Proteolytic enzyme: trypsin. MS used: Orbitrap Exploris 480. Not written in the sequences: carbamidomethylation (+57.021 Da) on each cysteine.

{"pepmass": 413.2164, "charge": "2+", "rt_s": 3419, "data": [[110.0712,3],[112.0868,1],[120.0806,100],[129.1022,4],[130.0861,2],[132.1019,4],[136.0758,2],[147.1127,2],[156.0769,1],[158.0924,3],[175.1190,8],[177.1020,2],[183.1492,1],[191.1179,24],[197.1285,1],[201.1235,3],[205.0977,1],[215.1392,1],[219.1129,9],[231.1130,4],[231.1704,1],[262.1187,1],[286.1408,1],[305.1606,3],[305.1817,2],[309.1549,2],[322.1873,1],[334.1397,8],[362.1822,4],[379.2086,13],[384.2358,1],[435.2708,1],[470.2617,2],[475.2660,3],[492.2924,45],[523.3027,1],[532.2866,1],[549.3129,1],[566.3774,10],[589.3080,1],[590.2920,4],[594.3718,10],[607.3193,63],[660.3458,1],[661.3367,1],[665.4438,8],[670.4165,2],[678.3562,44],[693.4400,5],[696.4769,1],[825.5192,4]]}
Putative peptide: FADLGFR
Reliability: confident, 98%
Modified residues: none; Chemical formula: C39H56N10O10; Error: +0.2 ppm; Intensity explained: 80%; Bond coverage: 6 of 6; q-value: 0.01; Neutral mass: 824.418 Da
Annotated peaks:
112.0868,immonium R-17
120.0806,immonium F
158.0924,y(1)-17
175.1190,y(1)
177.1020,int(GF-28)
191.1179,a(2)
205.0977,int(GF)
219.1129,b(2)
286.1408,int(DLG)
305.1606,y(2)-17
322.1873,y(2)
334.1397,b(3)
362.1822,y(3)-17
379.2086,y(3)
475.2660,y(4)-17
492.2924,y(4)
589.3080,y(5)-18
590.2920,y(5)-17
607.3193,y(5)
660.3458,y(6)-18
661.3367,y(6)-17
678.3562,y(6)